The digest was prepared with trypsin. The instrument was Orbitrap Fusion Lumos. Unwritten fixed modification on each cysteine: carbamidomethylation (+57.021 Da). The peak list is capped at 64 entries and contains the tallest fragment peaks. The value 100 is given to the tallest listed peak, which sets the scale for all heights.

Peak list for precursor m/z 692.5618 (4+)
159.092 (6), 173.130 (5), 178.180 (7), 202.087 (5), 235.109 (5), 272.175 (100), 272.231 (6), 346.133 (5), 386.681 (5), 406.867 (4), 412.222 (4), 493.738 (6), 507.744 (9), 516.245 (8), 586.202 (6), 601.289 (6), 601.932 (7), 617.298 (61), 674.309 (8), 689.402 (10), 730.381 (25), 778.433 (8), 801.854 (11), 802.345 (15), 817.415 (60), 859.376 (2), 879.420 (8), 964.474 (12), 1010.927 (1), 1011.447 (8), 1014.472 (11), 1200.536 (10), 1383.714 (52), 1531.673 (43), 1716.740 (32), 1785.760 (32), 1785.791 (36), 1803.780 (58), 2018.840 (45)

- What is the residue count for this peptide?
  23 residues in total.

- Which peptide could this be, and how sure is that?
  HNDDKQYIWESDANSFSITEDPR [99%]

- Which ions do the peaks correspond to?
  272.175 (y2+ +PR); 516.245 (y4+ +ED); 617.298 (y5+ +T); 730.381 (y6+ +I); 817.415 (y7+ +S); 964.474 (y8+ +F); 1014.472 (b8+); 507.744 (b8++); 1200.536 (b9+ +W); 1531.673 (b12+ +ESD); 801.854 (b13++ +A); 1716.740 (b14+ +N); 1803.780 (b15+ +S); 601.932 (b15+++); 1785.760 (b15-H2O+); 1010.927 (b17-NH3++); 235.109 (internal-SF); 159.092 (W immonium)

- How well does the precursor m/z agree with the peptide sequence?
  The calculated m/z equals 692.5612; accordingly, the error equals +0.8 ppm.

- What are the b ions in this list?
  b8, b9, b12, b13, b14 and b15.